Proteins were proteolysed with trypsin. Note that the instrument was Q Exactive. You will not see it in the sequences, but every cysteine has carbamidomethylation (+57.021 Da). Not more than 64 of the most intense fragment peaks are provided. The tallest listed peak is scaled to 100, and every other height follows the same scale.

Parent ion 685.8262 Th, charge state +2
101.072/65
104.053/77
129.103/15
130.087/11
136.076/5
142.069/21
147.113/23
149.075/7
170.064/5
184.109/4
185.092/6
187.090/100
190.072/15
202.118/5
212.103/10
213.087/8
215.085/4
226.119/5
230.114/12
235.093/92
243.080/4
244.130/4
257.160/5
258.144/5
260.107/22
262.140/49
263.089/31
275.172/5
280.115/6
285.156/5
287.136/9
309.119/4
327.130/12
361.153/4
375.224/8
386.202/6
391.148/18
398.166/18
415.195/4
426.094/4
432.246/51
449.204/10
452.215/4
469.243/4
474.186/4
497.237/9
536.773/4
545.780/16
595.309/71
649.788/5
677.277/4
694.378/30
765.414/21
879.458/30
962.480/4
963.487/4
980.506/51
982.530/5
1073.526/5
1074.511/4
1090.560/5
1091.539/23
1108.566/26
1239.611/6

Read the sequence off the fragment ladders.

The precursor, m/z 685.8262 with charge state 2+, has neutral mass 1369.638 Da.

y series (read from the C-terminus; start 19.018, water plus a proton):
y1 147.113: +128.095 = K
y2 262.140: +115.027 = D
y3 375.224: +113.084 = L/I
y4 432.246: +57.022 = G
y5 595.309: +163.063 = Y
y6 694.378: +99.069 = V
y7 765.414: +71.036 = A
y8 879.458: +114.044 = N
y9 980.506: +101.048 = T
y10 1108.566: +128.060 = Q
y11 1239.611: +131.045 = M
Final y -> MH+: 131.03 = M

b ladder as read from the N-terminus, with a proton (1.007) as the base:
b2 263.089: +262.082 = a gap consistent with D + F, or D + M(+15.99), or M + M
b3 391.148: +128.059 = Q
b(n) 677.277: +286.129 = a gap, left open

Match = MMQTNAVYGIDK, mass (calc.) = 1369.637 Da. Note that the steps do not separate L from I.

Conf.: 0.99
Assignments: 101.07 is imm. Q, 104.05 is imm. M, 129.10 is y1-H2O, 130.09 is y1-NH3, 136.08 is imm. Y, 147.11 is y1, 202.12 is internal QT-CO, 212.10 is internal QT-H2O, 230.11 is internal QT, 235.09 is a2, 244.13 is y2-H2O, 260.11 is internal MQ, 262.14 is y2, 263.09 is b2, 285.16 is internal NAV, 287.14 is internal TNA, 361.15 is internal MQT, 375.22 is y3, 386.20 is internal TNAV, 391.15 is b3, 415.20 is internal QTNA, 432.25 is y4, 449.20 is internal YGID, 474.19 is b4-H2O, 545.78 is y10-H2O 2+, 595.31 is y5, 677.28 is b6, 694.38 is y6, 765.41 is y7, 879.46 is y8, 963.49 is y9-NH3, 980.51 is y9, 1090.56 is y10-H2O, 1091.54 is y10-NH3, 1108.57 is y10, 1239.61 is y11